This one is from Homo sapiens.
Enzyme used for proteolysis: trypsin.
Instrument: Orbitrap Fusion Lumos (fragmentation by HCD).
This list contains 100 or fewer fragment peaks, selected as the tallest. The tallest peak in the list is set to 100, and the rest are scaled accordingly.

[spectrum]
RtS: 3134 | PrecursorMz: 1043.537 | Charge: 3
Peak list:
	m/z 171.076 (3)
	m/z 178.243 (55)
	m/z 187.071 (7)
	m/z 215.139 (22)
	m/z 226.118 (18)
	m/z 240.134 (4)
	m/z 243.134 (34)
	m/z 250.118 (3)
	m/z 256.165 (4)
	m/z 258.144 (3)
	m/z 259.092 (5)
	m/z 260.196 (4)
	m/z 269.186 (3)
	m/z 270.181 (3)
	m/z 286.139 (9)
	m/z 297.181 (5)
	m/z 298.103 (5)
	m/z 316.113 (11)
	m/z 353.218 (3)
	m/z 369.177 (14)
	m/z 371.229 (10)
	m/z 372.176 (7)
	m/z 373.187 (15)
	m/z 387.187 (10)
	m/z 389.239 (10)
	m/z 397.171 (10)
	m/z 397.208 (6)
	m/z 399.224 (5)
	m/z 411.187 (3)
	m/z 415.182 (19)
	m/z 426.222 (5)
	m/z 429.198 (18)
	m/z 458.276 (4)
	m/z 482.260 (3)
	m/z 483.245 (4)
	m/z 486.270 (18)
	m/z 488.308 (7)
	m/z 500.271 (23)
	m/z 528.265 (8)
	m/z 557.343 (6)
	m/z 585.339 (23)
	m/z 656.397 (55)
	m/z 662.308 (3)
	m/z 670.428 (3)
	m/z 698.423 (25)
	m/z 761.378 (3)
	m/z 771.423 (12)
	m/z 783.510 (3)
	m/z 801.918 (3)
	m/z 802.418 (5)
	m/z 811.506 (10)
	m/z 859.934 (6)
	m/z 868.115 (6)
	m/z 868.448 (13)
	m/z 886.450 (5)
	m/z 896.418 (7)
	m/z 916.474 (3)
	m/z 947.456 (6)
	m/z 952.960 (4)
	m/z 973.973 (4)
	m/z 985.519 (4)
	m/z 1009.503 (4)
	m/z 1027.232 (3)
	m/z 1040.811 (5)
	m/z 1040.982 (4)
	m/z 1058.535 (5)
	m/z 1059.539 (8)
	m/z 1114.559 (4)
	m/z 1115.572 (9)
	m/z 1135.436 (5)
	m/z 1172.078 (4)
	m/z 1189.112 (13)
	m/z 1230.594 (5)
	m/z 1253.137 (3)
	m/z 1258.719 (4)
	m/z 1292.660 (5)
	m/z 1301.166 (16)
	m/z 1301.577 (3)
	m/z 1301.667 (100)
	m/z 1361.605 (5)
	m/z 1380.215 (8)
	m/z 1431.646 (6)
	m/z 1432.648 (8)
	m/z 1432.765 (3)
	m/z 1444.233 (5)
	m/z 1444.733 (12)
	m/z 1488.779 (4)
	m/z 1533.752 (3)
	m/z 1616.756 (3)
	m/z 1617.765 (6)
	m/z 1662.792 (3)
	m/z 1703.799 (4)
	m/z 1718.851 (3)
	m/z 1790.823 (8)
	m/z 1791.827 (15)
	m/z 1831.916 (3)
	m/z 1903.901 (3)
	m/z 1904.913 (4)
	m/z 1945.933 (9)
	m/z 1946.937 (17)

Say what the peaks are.
mz,ion
260.196,y2
389.239,y3
488.308,y4
656.397,y6
771.423,y7
886.450,y8
985.519,y9
1114.559,y10
1431.646,y13
1616.756,y15
1703.799,y16
1790.823,y17
1903.901,y18
1058.535,y20^2
1301.166,y24^2
243.134,b2
372.176,b3
429.198,b4
528.265,b5
371.229,y3-H2O
1292.660,y24-NH3^2
411.187,b4-H2O
215.139,a2
500.271,a5
286.139,internal EGV
298.103,internal EEG-H2O
316.113,internal EEG
373.187,internal PQF
397.208,internal PAVE
415.182,internal EEGV
486.270,internal PQFL
585.339,internal PQFLV
698.423,internal PQFLVL
1432.648,y13 iso1
1617.765,y15 iso1
1791.827,y17 iso1
1904.913,y18 iso1

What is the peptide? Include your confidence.
IEEGVPQFLVLISSGKSDDEVDDPAVELK
Estimated probability: 0.99

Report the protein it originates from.
Collagen alpha-3(VI) chain (COL6A3, P12111), residues 1332 to 1360.

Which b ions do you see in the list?
b2, b3, b4 and b5.

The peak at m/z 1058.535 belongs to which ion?
The ion y20^2 accounts for m/z 1058.535: the last 20 residues (VLISSGKSDDEVDDPAVELK), charge 2+.